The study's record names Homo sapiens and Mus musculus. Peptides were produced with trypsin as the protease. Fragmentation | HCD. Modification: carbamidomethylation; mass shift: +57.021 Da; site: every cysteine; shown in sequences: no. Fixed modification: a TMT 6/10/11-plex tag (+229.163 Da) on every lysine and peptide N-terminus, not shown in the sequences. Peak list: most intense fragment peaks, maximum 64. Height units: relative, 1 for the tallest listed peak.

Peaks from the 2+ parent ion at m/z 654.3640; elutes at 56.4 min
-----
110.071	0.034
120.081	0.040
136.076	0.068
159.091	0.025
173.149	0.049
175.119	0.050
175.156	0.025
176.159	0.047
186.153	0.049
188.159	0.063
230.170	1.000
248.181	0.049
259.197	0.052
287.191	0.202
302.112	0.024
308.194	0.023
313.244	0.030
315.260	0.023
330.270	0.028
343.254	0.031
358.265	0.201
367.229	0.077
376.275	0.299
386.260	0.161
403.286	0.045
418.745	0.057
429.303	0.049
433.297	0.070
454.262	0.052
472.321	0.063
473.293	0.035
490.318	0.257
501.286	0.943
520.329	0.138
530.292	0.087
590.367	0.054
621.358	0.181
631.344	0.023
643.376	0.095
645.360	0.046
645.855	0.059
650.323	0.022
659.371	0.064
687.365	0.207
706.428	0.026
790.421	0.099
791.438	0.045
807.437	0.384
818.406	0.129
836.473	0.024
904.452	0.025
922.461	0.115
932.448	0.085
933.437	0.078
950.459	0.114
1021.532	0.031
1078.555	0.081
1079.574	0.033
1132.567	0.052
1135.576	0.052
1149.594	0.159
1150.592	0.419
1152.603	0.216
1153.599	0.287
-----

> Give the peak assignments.
376.28 [y1 +K], 490.32 [y2 +N], 621.36 [y3 +M], 807.44 [y4 +W], 922.46 [y5 +D], 1021.53 [y6 +V], 287.19 [b1 +G], 386.26 [b2 +V], 501.29 [b3 +D], 687.37 [b4 +W], 818.41 [b5 +M], 932.45 [b6 +N], 904.45 [y5-18], 259.20 [a1], 358.27 [a2], 473.29 [a3], 659.37 [a4], 645.36 [parent-18^2+], 645.86 [parent-17^2+], 302.11 [DW internal], 159.09 [immonium W], 230.17 [intact tag]

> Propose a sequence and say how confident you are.
GVDWMNK 99%

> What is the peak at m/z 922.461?
mz=922.461; ion=y5; description=the last 5 residues (DWMNK), charge 1+

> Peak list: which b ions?
b1, b2, b3, b4, b5 and b6.

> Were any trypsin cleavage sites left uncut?
None were missed.